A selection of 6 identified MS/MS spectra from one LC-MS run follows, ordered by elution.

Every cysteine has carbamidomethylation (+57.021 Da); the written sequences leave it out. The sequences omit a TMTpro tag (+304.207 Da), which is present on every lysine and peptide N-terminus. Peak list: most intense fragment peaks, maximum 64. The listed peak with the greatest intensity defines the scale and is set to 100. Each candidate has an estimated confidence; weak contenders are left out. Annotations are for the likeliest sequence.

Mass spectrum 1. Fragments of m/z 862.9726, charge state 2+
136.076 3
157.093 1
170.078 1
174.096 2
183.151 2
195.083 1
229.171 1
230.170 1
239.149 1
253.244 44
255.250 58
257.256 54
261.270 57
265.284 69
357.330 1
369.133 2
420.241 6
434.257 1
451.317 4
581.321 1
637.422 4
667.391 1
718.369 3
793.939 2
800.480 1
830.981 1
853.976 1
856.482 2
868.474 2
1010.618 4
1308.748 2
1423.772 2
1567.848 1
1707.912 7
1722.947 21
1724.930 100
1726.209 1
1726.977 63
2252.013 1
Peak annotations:
| m/z | ion |
|---|---|
| 451.317 | y1 |
| 667.391 | y3 |
| 868.474 | y5 |
| 434.257 | b1 |
| 581.321 | b2 |
| 1724.930 | precursor |
| 136.076 | immonium Y |
Peptide: EFYLSNSEK [probable, 90%]

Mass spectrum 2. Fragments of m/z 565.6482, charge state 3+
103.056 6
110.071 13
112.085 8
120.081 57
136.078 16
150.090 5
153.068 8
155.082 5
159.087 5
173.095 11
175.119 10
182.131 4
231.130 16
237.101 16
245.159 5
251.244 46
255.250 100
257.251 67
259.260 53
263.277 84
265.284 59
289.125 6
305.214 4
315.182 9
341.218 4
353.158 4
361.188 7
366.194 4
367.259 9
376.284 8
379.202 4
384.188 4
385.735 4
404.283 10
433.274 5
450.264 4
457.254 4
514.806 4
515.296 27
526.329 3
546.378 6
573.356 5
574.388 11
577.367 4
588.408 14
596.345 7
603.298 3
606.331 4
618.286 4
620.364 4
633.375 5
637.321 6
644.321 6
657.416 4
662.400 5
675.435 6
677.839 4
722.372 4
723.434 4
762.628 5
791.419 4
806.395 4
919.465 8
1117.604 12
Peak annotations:
| m/z | ion |
|---|---|
| 175.119 | y1 |
| 515.296 | y5 |
| 791.419 | y7 |
| 919.465 | y8 |
| 404.283 | b1 |
| 588.408 | b3 |
| 675.435 | b4 |
| 637.321 | y12-H2O²⁺ |
| 657.416 | b4-H2O |
| 376.284 | a1 |
| 120.081 | immonium F |
| 305.214 | whole tag |
Peptide: VLASTQFEPTAAR [confident, 99%]

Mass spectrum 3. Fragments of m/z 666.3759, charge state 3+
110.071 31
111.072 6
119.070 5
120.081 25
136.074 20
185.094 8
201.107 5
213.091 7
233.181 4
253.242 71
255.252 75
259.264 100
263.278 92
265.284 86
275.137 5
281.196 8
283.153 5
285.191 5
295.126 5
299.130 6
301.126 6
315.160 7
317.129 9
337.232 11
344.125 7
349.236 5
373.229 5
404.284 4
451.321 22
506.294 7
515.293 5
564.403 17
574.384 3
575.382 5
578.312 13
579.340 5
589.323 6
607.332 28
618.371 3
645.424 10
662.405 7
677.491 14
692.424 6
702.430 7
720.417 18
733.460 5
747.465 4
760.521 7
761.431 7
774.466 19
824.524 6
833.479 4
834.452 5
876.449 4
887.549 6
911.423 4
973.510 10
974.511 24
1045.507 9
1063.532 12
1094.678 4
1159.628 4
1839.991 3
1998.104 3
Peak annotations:
| m/z | ion |
|---|---|
| 515.293 | y5 |
| 761.431 | y7 |
| 876.449 | y8 |
| 973.510 | y9 |
| 404.284 | b1 |
| 574.384 | b3 |
| 645.424 | b4 |
| 774.466 | b5 |
| 887.549 | b6 |
| 110.071 | immonium H |
| 120.081 | immonium F |
Peptide: VGLAELHPDVFATAPR [probable, 90%]

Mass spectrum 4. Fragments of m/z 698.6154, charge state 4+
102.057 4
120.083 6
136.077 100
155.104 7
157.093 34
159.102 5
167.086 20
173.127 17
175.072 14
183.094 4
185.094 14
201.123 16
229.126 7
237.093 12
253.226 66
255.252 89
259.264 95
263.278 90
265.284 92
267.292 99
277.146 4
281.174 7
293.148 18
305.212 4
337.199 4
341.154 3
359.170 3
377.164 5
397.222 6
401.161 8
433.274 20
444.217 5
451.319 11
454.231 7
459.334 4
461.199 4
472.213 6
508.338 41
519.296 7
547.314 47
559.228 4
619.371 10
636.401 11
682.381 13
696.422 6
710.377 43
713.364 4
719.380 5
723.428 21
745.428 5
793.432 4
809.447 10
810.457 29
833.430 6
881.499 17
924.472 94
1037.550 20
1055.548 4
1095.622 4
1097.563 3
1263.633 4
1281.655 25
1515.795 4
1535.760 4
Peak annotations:
| m/z | ion |
|---|---|
| 451.319 | y1 |
| 508.338 | y2 |
| 636.401 | y3 |
| 723.428 | y4 |
| 810.457 | y5 |
| 881.499 | y6 |
| 1097.563 | y8 |
| 1281.655 | y10 |
| 433.274 | b1 |
| 547.314 | b2 |
| 710.377 | b3 |
| 809.447 | b4 |
| 924.472 | b5 |
| 1037.550 | b6 |
| 619.371 | y3-NH3 |
| 793.432 | y5-NH3 |
| 397.222 | y5-NH3²⁺ |
| 1263.633 | y10-H2O |
| 682.381 | a3 |
| 136.077 | immonium Y |
| 305.212 | whole tag |
Peptide: QNYVDLVSSLSPSSEASSQGK [confident, 99%]

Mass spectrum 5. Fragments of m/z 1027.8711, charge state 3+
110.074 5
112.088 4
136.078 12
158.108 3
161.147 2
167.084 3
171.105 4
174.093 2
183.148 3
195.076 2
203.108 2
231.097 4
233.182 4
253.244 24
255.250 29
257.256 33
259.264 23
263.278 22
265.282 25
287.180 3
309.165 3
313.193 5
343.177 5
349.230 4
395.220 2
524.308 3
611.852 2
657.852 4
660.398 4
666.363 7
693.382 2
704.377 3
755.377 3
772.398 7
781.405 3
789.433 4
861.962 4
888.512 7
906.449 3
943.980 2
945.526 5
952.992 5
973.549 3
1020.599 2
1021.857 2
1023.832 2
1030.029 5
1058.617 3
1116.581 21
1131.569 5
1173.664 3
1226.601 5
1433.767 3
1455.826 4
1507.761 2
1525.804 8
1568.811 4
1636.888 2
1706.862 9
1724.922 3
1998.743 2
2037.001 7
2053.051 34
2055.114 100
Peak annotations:
| m/z | ion |
|---|---|
| 906.449 | y8 |
| 1116.581 | y10 |
| 660.398 | b3 |
| 789.433 | b4 |
| 888.512 | b5 |
| 945.526 | b6 |
| 1058.617 | b7 |
| 1173.664 | b8 |
| 1706.862 | b13-H2O |
| 1021.857 | precursor-H2O³⁺ |
| 112.088 | immonium R-NH3 |
| 136.078 | immonium Y |
Peptide: QVQEVGLDGTETYLQPLSMSQNLAR [probable, 90%]

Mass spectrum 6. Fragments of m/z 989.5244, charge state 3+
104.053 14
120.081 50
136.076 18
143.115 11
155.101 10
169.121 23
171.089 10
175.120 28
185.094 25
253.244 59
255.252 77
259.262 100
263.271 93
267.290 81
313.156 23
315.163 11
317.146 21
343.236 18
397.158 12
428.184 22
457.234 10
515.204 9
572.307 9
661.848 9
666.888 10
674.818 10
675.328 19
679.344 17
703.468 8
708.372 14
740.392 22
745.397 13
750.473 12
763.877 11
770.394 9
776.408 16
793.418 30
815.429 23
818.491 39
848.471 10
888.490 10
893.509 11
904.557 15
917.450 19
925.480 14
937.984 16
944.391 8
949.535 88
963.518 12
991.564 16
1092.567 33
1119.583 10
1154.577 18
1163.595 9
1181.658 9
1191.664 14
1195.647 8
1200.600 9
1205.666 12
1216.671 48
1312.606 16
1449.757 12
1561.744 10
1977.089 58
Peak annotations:
| m/z | ion |
|---|---|
| 175.120 | y1 |
| 793.418 | y6 |
| 963.518 | y8 |
| 1092.567 | y9 |
| 1205.666 | y10 |
| 703.468 | b4 |
| 818.491 | b5 |
| 949.535 | b6 |
| 776.408 | y6-NH3 |
| 104.053 | immonium M |
| 136.076 | immonium Y |
Peptide: IATLDMPSDQISANLEAVINEVYR [probable, 90%]

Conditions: Taxon: Cricetulus griseus. Recorded for this sample: run type: fraction series; strain: CHO-K1 GS; material: cells; extract: tryptic peptides, high pH reversed-phase fraction; fraction: fraction 3. Enzyme used for proteolysis: trypsin. These spectra were measured on timsTOF Pro.